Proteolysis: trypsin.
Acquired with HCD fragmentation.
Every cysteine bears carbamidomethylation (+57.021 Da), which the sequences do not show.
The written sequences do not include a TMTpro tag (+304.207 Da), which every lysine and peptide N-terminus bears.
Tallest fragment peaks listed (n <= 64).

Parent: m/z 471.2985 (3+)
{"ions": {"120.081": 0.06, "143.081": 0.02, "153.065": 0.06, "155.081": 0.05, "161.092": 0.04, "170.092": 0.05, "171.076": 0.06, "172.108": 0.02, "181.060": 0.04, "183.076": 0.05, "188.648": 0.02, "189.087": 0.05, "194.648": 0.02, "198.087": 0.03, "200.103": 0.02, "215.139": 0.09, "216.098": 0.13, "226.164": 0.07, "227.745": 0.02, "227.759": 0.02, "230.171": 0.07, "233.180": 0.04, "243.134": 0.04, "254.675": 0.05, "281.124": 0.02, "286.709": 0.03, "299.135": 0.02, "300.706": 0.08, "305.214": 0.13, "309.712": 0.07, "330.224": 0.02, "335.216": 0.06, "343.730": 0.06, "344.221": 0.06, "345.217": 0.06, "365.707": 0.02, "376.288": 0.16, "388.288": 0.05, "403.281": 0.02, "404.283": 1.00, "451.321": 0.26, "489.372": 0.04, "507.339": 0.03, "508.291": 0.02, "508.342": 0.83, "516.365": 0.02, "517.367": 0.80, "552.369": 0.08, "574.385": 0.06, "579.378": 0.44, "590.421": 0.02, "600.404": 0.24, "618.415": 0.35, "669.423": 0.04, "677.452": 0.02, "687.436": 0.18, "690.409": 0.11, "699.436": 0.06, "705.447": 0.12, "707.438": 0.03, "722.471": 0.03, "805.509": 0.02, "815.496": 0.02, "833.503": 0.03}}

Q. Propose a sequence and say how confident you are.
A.
1. VITSQAGK (confidence 99%)

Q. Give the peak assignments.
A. 451.321 = y1 +K | 226.164 = y1++ | 508.342 = y2 +G | 254.675 = y2++ | 579.378 = y3 +A | 707.438 = y4 +Q | 404.283 = b1 +V | 517.367 = b2 +I | 618.415 = b3 +T | 705.447 = b4 +S | 833.503 = b5 +Q | 690.409 = y4-NH3 | 600.404 = b3-H2O | 687.436 = b4-H2O | 815.496 = b5-H2O | 376.288 = a1 | 489.372 = a2 | 590.421 = a3 | 677.452 = a4 | 805.509 = a5 | 161.092 = TS-CO internal | 171.076 = TS-H2O internal | 172.108 = QA-CO internal | 189.087 = TS internal | 198.087 = SQ-H2O internal | 200.103 = QA internal | 215.139 = IT internal | 216.098 = SQ internal | 305.214 = whole tag